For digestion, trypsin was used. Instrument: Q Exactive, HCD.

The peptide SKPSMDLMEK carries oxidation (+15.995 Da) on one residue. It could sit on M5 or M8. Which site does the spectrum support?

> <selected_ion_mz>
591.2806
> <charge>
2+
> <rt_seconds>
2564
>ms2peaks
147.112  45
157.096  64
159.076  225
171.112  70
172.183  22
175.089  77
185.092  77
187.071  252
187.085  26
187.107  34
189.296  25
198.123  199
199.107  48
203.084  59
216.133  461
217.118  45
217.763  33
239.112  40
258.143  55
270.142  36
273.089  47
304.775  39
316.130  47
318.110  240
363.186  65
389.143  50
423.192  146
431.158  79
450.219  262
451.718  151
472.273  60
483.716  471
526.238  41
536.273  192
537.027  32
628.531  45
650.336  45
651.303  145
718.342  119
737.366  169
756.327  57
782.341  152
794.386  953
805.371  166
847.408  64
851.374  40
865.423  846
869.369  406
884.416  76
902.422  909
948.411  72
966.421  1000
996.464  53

The modification sits at M8, so the peptide is SKPSMDLM[Oxidation]EK. Placement on M8 fits y3 at 423.192, y4 at 536.273 and y5 at 651.303; placement on M5 does not.

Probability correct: 99%
Peak annotations: y1 at 147.112; b2-18 at 198.123; b2-17 at 199.107; b2 at 216.133; y2-18 at 258.143; int PSM at 316.130; y3 at 423.192; int PSMD at 431.158; y8-64^2+ at 451.718; y4-64 at 472.273; y8^2+ at 483.716; y4 at 536.273; y5 at 651.303; y6-64 at 718.342; y6 at 782.341; y7-64 at 805.371; y7 at 869.369; y8-64 at 902.422; y8-18 at 948.411; y8 at 966.421